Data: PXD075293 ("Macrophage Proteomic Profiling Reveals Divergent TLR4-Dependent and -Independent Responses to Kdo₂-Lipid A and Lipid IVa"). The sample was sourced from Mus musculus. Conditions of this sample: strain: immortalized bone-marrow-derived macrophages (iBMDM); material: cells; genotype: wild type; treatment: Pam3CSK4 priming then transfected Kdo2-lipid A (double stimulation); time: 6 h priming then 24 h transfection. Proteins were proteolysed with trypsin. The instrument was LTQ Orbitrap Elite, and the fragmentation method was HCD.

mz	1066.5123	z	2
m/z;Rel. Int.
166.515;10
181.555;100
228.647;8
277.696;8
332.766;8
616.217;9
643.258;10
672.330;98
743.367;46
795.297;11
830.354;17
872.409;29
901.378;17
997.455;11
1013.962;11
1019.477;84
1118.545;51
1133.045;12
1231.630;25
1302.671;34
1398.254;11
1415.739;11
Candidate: AEDNADTLALVFEAPNQE[Carbamidomethyl]K, moderate, 65%; or AEDNADTLALVFEAPNQEK[Carbamidomethyl], very low, 5%
Positional isomers that this scan does not fully resolve.
Neutral mass: 2131.010 Da
Fragment matches, assuming the first:
616.22	b(6)
672.33	y(5)
743.37	y(6)
830.35	b(8)
872.41	y(7)
1019.48	y(8)
1118.55	y(9)
1231.63	y(10)
1302.67	y(11)
1415.74	y(12)